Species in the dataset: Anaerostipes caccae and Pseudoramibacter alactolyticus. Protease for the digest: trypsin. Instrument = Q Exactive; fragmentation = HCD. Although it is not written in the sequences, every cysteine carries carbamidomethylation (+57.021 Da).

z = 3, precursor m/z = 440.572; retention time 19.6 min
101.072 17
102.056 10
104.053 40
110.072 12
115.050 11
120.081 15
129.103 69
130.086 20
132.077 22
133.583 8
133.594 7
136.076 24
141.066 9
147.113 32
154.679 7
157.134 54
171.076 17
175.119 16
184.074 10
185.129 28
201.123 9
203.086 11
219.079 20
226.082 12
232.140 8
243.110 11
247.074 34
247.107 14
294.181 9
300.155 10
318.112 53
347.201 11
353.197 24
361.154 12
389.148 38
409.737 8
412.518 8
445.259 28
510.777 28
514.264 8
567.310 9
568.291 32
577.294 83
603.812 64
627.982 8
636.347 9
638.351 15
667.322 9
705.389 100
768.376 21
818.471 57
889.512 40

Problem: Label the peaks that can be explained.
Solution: y1+ +R = 175.12, y3+ +TA = 347.20, y5+ +TE = 577.29, y6+ +K = 705.39, y6++ = 353.20, y7+ +I = 818.47, y7++ = 409.74, y8+ +A = 889.51, y8++ = 445.26, y9++ +M = 510.78, y10++ +D = 568.29, y11++ +A = 603.81, b2+ +IA = 185.13, b3+ +D = 300.16, a2+ = 157.13, int MA = 203.09, int DM-CO = 219.08, int DM = 247.07, int ADM = 318.11, int ADMA = 389.15, Imm-E = 102.06, Imm-M = 104.05

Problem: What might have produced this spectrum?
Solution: {"IADMAIKTETAR": "almost certain"}

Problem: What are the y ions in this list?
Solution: y1, y3, y5, y6, y7, y8, y9, y10 and y11.

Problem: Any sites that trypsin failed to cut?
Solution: 1 in total, after K7.

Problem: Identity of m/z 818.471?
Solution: Peak m/z 818.471 -> y7+: the last 7 residues (IKTETAR), charge 1+.